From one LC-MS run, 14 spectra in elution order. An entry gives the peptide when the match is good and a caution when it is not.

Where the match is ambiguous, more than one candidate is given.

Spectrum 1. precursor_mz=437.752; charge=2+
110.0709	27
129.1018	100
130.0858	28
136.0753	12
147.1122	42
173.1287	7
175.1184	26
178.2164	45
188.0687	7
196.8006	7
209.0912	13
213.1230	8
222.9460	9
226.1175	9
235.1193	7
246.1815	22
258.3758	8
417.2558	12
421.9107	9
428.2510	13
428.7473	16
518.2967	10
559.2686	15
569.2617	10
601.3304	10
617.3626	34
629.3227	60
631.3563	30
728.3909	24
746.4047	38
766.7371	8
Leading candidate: KENEKVK
Est. probability: 0.85
Runners-up: TRLEEVK, 0.10
Intensity explained: 56%; Cleavages seen: 4 of 6; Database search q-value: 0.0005; Source protein: DCC-interacting protein 13-beta (APPL2, Q8NEU8); Protein's organism: Homo sapiens; Precursor neutral mass: 873.489 Da
Marked peaks, assuming the first:
* 129.10 = y1-H2O+
* 629.32 = b5+
* 147.11 = y1+
* 746.40 = y6+
* 617.36 = y5+
* 130.09 = y1-NH3+
* 728.39 = b6+
* 246.18 = y2+
* 428.75 = p-H2O++
* 601.33 = a5+

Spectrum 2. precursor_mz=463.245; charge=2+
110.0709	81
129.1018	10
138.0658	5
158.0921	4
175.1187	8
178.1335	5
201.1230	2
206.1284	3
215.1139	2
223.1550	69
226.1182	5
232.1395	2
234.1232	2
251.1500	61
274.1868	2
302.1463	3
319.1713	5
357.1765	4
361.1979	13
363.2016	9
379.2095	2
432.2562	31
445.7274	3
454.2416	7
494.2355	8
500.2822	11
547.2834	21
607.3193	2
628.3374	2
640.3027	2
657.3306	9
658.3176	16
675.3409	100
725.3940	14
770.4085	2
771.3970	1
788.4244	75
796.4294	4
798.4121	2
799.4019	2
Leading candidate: HLQDLSGR
Est. probability: 0.99
Intensity explained: 87%; Cleavages seen: 7 of 7; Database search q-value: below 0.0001; Source protein: Alpha-2-macroglobulin receptor-associated protein (LRPAP1, P30533); Protein's organism: Homo sapiens; Precursor neutral mass: 924.475 Da
Marked peaks:
* 675.34 = y6+
* 110.07 = H immonium
* 788.42 = y7+
* 223.16 = a2+
* 251.15 = b2+
* 432.26 = y4+
* 547.28 = y5+
* 658.32 = y6-NH3+
* 361.20 = b3-H2O+
* 657.33 = y6-H2O+
* 175.12 = y1+
* 494.24 = b4+
* 454.24 = p-H2O++
* 319.17 = y3+
* 158.09 = y1-NH3+
* 357.18 = int. LQD
* 302.15 = y3-NH3+
* 201.12 = int. LS
* 232.14 = y2+
* 379.21 = b3+
* 215.11 = y2-NH3+
* 770.41 = y7-H2O+
* 607.32 = b5+
* 771.40 = y7-NH3+
Probable second peptide in the scan: KAPQPEVR (2+), giving y2+ 274.19, y4+ 500.28, y5+ 628.34, y6+ 725.39, y7+ 796.43

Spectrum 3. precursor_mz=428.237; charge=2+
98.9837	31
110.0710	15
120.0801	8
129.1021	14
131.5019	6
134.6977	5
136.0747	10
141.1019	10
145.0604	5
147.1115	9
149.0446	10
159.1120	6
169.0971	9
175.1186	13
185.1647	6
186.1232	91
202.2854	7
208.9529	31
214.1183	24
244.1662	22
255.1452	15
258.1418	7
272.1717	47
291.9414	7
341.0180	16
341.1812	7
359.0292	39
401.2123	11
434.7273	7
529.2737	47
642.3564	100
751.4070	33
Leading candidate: NVIQEPR
Est. probability: 0.90
Intensity explained: 52%; Cleavages seen: 5 of 6; Precursor neutral mass: 854.459 Da
Marked peaks:
* 642.36 = y5+
* 186.12 = a2+
* 272.17 = y2+
* 529.27 = y4+
* 214.12 = b2+
* 255.15 = y2-NH3+
* 175.12 = y1+
* 401.21 = y3+

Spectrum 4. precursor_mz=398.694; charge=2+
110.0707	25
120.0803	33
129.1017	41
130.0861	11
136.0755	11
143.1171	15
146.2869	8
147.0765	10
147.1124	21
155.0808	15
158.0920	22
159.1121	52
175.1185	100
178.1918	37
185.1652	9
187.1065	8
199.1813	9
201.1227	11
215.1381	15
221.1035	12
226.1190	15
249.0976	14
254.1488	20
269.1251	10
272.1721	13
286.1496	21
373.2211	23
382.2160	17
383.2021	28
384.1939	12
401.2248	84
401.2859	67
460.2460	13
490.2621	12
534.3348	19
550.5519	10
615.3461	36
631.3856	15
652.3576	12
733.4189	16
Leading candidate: no peptide assigned
Precursor neutral mass: 795.373 Da

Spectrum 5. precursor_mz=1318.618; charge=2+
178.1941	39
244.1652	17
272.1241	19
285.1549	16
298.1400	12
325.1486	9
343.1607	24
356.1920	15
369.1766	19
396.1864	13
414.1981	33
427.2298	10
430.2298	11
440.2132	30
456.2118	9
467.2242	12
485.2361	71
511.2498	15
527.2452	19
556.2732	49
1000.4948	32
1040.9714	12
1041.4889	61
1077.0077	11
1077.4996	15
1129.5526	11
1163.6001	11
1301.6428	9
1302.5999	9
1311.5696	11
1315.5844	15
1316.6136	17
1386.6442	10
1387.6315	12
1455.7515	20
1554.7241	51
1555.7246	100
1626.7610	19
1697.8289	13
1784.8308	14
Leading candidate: AAEAAAAPAESAAPAAGEEPSKEEGEPK
Est. probability: 0.90
Intensity explained: 48%; Cleavages seen: 10 of 27; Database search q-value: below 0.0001; Source protein: Brain acid soluble protein 1 (BASP1, P80723); Protein's organism: Homo sapiens; Precursor neutral mass: 2635.221 Da
Marked peaks:
* 485.24 = b6+
* 1554.72 = y15+
* 556.27 = b7+
* 414.20 = b5+
* 1000.49 = y9+
* 343.16 = b4+
* 369.18 = int. APAE
* 272.12 = b3+
* 527.25 = int. PAESAA
* 244.17 = y2+
* 285.15 = int. AAAA
* 396.19 = b5-H2O+
* 467.22 = b6-H2O+
* 298.14 = int. PAE
* 430.23 = y4+
* 1386.64 = y13+
* 325.15 = b4-H2O+
* 456.21 = int. PAESA

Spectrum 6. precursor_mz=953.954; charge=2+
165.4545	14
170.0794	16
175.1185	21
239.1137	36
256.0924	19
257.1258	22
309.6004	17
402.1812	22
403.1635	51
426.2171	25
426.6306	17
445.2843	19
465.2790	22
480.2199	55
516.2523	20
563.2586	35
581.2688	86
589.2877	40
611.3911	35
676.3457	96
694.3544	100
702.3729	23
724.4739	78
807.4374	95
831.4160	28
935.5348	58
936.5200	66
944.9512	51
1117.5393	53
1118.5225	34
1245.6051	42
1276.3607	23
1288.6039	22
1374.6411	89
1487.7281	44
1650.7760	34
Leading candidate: QQYIEQSQAEIYHNR
Est. probability: 0.99
Intensity explained: 40%; Cleavages seen: 10 of 14; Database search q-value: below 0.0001; Source protein: Complex I assembly factor TIMMDC1, mitochondrial (TIMMDC1, Q9NPL8); Protein's organism: Homo sapiens; Precursor neutral mass: 1905.893 Da
Marked peaks:
* 1374.64 = y11+
* 1117.54 = y9+
* 944.95 = p-H2O++
* 403.16 = b3-NH3+
* 1487.73 = y12+
* 1245.61 = y10+
* 589.29 = y4+
* 239.11 = b2-H2O+
* 1650.78 = y13+
* 831.42 = y6+
* 426.22 = y3+
* 702.37 = y5+
* 402.18 = b3-H2O+
* 257.13 = b2+
* 175.12 = y1+
* 516.25 = b4-NH3+

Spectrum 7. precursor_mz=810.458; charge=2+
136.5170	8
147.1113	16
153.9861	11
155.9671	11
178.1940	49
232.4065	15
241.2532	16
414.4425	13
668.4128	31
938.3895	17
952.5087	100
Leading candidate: KLQQGIPPSGPAGELK
Est. probability: 0.60
Precursor neutral mass: 1618.901 Da
Marked peaks:
* 952.51 = y10+
* 668.41 = b6+
* 147.11 = y1+

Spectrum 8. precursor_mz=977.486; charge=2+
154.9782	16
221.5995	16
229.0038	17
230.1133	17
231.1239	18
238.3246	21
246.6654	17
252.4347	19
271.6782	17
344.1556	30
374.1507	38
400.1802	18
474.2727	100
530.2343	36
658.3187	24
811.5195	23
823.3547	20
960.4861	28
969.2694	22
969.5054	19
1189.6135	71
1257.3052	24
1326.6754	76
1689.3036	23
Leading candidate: no confident match
Precursor neutral mass: 1952.957 Da

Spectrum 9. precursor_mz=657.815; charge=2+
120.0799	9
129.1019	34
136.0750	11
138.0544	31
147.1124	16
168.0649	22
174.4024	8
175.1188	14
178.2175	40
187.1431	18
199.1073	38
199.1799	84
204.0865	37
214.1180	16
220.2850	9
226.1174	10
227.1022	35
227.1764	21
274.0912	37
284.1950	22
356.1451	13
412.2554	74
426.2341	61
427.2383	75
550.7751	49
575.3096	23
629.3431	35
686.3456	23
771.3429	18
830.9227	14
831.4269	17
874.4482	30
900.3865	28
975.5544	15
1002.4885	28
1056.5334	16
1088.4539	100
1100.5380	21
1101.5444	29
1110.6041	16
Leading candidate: LLGMEDDEPPAK
Est. probability: 0.99
Intensity explained: 33%; Cleavages seen: 6 of 11; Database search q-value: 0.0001; Source protein: Transient receptor potential cation channel subfamily M member 1 (TRPM1, Q7Z4N2); Protein's organism: Homo sapiens; Precursor neutral mass: 1313.615 Da
Marked peaks:
* 1088.45 = y10+
* 199.18 = a2+
* 412.26 = y4+
* 129.10 = y1-H2O+
* 900.39 = y8+
* 284.20 = b3+
* 227.18 = b2+
* 771.34 = y7+
* 147.11 = y1+

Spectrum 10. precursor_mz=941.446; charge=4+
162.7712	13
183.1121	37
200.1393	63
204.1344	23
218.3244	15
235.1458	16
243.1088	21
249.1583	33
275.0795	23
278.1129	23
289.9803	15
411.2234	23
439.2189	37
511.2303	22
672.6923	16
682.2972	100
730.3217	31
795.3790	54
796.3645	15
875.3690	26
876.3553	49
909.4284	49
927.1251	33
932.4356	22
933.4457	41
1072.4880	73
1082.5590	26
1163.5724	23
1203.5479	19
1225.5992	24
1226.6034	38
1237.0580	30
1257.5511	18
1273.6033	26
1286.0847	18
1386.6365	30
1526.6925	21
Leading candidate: unidentified
Precursor neutral mass: 3761.755 Da
Some peaks fit a peptide that may have been co-isolated: QVDLC(cam)NYVSVNGATAHPHIENDGTVYNIGNC(cam)FGK (4+), giving y2+ 204.13, y4+ 511.23, y6+ 682.30, b6+ 730.32, y7+ 795.38, y8+ 909.43, y9+ 1072.49

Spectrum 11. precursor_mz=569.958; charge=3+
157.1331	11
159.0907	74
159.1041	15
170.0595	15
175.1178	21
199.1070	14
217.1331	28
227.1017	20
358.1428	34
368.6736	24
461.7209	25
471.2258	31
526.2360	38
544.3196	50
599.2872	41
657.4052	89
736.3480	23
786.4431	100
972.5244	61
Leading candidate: no confident match
Precursor neutral mass: 1706.852 Da

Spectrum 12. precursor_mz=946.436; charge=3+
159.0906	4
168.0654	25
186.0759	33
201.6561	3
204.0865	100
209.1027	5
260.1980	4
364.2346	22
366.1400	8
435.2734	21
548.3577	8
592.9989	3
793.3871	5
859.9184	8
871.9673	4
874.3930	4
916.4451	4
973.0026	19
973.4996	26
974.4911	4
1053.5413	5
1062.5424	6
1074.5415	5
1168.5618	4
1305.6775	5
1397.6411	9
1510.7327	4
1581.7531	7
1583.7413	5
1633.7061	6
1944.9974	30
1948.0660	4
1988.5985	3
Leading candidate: unknown
Precursor neutral mass: 2836.286 Da

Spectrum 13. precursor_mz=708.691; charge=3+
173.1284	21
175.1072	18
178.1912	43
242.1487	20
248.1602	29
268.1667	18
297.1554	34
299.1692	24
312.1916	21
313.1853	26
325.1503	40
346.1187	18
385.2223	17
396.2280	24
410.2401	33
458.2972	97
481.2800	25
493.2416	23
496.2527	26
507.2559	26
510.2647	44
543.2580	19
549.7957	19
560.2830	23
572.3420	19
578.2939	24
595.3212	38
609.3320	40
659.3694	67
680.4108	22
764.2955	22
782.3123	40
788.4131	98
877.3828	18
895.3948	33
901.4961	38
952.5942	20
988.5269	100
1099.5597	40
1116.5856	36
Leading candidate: TTSFC(cam)NALIQSLESNPLTK
Est. probability: 0.99
Intensity explained: 56%; Cleavages seen: 10 of 18; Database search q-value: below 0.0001; Source protein: Retinal-specific phospholipid-transporting ATPase ABCA4 (ABCA4, P78363); Protein's organism: Homo sapiens; Precursor neutral mass: 2123.051 Da
Marked peaks:
* 988.53 = y9+
* 788.41 = y7+
* 458.30 = y4+
* 659.37 = y6+
* 1099.56 = y10-NH3+
* 782.31 = b7+
* 901.50 = y8+
* 1116.59 = y10+
* 895.39 = b8+
* 248.16 = y2+
* 299.17 = int. NAL
* 764.30 = b7-H2O+
* 312.19 = int. PLT
* 242.15 = int. IQ
* 572.34 = y5+
* 549.80 = y10-H2O++
* 175.11 = a2+
* 877.38 = b8-H2O+
* 346.12 = int. C(cam)NA

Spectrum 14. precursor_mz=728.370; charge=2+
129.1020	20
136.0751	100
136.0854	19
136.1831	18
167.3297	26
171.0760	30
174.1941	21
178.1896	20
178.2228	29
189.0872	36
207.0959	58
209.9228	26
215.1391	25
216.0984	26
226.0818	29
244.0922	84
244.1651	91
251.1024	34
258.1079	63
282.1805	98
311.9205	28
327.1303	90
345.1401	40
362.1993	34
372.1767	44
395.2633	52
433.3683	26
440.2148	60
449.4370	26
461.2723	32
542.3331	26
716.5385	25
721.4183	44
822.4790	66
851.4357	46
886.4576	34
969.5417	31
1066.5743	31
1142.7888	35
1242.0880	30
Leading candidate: unidentified
Precursor neutral mass: 1454.725 Da

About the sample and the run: The material is from Homo sapiens. Experimental condition: material: retinal pigment epithelium, organelle-enriched fraction; clinical group: early AMD (Minnesota Grading System stage 2). Digest: trypsin. The spectra were recorded on Orbitrap Fusion Lumos.